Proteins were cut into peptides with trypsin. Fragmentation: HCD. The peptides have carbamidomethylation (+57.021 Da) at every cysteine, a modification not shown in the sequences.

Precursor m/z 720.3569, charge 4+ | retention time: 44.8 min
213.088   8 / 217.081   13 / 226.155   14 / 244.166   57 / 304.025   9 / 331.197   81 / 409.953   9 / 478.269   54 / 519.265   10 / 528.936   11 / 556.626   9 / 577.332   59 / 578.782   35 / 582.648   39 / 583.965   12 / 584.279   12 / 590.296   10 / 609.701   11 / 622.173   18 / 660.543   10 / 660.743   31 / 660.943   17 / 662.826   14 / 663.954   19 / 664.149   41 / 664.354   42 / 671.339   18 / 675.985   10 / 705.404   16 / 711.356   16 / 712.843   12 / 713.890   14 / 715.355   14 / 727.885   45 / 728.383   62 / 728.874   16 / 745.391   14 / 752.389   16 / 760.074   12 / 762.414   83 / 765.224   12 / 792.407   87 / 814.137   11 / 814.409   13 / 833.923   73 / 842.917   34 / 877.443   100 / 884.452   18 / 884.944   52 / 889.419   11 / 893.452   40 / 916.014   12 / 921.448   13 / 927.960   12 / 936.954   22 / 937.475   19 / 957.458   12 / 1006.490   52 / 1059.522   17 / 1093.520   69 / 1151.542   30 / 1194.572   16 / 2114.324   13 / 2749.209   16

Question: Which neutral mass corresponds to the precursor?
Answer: It is 2877.398 Da, since (m/z − 1.00728) × 4 gives that value.

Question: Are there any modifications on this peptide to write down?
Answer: None.

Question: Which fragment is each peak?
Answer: y(2) +PK = 244.166; y(3) +S = 331.197; y(4) +F = 478.269; y(5) +V = 577.332; y(6) +Q = 705.404; y(7) +G = 762.414; y(8) +D = 877.443; y(9) +E = 1006.490; y(10) +S = 1093.520; y(11) +T = 1194.572; y(13)++ +ET = 712.843; b(6) = 715.355; b(12)++ = 671.339; b(13)++ +I = 727.885; b(14)++ +E = 792.407; b(15)++ +T = 842.917; b(16)++ +T = 893.452; b(17)++ +S = 936.954; b(21)++ = 1151.542; y(2)-H2O = 226.155; y(7)-NH3 = 745.391; b(12)-NH3++ = 662.826; b(15)-H2O++ = 833.923; b(16)-H2O++ = 884.452; b(16)-NH3++ = 884.944; b(17)-H2O++ = 927.960; int. SE = 217.081; b(13)++ 13C = 728.383

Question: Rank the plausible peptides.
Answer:
1) KKEDDVGIERGNIETTSEDGQVFSPK (confidence 99%)

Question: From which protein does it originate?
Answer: Zinc finger CCCH domain-containing protein 13 (ZC3H13, Q5T200), residues 970 to 995.